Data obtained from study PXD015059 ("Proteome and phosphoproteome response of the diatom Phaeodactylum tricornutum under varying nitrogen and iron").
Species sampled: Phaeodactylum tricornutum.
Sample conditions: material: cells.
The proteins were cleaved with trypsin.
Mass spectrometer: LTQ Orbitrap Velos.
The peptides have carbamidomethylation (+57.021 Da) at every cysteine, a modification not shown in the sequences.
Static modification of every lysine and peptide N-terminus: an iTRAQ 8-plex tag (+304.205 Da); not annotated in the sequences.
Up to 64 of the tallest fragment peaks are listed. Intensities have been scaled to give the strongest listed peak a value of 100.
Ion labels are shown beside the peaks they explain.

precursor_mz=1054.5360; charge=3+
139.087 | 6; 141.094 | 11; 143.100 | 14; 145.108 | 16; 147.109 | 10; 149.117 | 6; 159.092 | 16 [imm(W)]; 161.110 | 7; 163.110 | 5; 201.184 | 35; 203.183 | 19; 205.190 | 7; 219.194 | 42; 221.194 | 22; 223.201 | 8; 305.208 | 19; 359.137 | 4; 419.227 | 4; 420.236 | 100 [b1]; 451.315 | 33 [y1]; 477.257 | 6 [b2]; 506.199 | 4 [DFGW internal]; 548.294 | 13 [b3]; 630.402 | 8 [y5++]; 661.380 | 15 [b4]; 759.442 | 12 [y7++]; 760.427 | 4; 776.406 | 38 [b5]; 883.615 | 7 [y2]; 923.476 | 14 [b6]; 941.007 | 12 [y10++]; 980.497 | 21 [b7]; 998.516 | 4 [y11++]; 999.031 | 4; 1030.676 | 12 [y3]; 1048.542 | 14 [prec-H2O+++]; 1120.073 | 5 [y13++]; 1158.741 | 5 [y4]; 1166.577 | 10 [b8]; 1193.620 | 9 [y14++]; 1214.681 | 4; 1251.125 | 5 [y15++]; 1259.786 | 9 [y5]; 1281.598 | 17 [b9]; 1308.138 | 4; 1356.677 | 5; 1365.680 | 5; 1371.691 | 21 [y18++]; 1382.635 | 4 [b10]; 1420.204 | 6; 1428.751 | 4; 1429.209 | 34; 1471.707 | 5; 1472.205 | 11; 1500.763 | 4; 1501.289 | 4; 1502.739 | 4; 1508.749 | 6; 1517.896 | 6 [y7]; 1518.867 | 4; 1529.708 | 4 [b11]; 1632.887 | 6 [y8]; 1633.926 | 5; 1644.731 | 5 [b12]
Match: N[+0.9840]GAIDFGWDTFDEETQFKK [secure]
Mods: deamidation on N1 | Elemental formula: C123[13C]21H213N32[15N]3O44 | Calculated mass: 3160.6121 Da | Matched intensity: 56% | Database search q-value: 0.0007